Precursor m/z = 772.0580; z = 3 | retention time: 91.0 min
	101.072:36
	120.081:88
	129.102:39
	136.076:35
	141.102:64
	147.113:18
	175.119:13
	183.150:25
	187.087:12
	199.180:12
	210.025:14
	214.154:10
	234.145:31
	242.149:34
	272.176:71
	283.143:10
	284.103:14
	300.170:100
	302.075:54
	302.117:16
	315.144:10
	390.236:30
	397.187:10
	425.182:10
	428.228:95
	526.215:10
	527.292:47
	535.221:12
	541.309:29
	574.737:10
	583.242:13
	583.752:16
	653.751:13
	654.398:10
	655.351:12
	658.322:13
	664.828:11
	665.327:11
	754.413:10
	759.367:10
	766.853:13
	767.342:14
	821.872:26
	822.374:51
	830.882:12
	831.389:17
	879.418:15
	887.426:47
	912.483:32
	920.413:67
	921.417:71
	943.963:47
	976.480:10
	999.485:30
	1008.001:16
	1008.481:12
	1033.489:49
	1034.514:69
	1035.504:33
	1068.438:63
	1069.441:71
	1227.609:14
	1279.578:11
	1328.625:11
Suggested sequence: LWQLIQGM(+15.99)TGEESAVQHGVSK
Confidence: 99%
Formula: C100H160N28O33S
Theoretical neutral mass: 2313.1423 Da
Matched intensity: 49%
Cleavages seen: 14 of 20
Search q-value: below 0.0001
Observed mass: 2313.152 Da
Marked peaks: 101.07 (imm. Q), 129.10 (y1-H2O), 147.11 (y1), 214.15 (internal-QL-CO), 234.15 (y2), 242.15 (internal-QL), 272.18 (a2), 300.17 (b2), 315.14 (internal-WQ), 390.24 (y4), 428.23 (b3), 527.29 (y5), 541.31 (b4), 654.40 (b5), 655.35 (y6), 664.83 (y13^2+), 665.33 (y13^2+ isotope), 754.41 (y7), 766.85 (y15^2+), 821.87 (y16-H2O^2+), 822.37 (y16-NH3^2+), 830.88 (y16^2+), 831.39 (y16^2+ isotope), 887.43 (y17^2+), 912.48 (y9), 943.96 (y18^2+), 999.49 (y19-NH3^2+), 1008.00 (y19^2+), 1227.61 (y12), 1328.63 (y13)

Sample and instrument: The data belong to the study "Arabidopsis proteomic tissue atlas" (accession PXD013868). Sample source (organism): Arabidopsis thaliana. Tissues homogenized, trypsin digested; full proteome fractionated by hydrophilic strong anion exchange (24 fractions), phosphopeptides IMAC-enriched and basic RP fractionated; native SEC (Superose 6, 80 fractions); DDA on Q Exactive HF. Digested with trypsin. MS/MS on Q Exactive HF, fragmentation by HCD.